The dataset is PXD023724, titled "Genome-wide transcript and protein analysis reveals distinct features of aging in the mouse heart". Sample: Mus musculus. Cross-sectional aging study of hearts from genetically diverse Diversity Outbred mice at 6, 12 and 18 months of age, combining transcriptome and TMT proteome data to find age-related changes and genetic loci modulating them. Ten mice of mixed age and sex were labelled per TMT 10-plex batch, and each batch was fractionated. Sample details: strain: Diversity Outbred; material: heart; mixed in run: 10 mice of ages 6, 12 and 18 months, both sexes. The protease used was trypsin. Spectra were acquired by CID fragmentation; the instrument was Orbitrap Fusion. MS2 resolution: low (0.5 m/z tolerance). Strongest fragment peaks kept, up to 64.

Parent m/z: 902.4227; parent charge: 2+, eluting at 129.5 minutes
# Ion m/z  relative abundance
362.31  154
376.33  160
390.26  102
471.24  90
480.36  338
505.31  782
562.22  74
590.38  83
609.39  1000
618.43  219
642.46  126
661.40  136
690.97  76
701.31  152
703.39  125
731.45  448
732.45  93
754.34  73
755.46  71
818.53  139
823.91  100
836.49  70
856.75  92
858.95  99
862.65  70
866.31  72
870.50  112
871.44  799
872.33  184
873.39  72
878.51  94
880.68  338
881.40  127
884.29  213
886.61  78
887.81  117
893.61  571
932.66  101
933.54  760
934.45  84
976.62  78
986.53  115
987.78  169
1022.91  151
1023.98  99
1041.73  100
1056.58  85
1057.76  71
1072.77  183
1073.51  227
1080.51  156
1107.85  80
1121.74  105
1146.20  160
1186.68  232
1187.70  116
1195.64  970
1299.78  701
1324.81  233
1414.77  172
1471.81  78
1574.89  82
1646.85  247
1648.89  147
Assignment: [+229.1629]-C[+57.0215]DLLSDFDEFSAR - secure
Modifications: a TMT 6/10/11-plex tag on the N-terminus and carbamidomethylation on C1
Calculated monoisotopic mass: 1802.8348 Da
Error: -2.2 ppm
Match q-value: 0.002
Species: Mus musculus
Neutral mass: 1802.831 Da
Cleavage: one end was not made by the enzyme
Order taken from the database: S11-R13
Marked peaks:
| m/z | ion |
|---|---|
| 362.31 | a1 |
| 390.26 | b1 |
| 480.36 | y4 |
| 505.31 | b2 |
| 590.38 | a3 |
| 609.39 | y5 |
| 618.43 | b3 |
| 703.39 | a4 |
| 731.45 | b4 |
| 732.45 | b4 isotope |
| 818.53 | b5 |
| 871.44 | y7 |
| 872.33 | y7 isotope |
| 893.61 | precursor-H2O 2+ |
| 933.54 | b6 |
| 934.45 | b6 isotope |
| 986.53 | y8 |
| 1056.58 | y9-NH3 |
| 1057.76 | y9-NH3 isotope |
| 1073.51 | y9 |
| 1080.51 | b7 |
| 1186.68 | y10 |
| 1187.70 | y10 isotope |
| 1195.64 | b8 |
| 1299.78 | y11 |
| 1324.81 | b9 |
| 1414.77 | y12 |
| 1471.81 | b10 |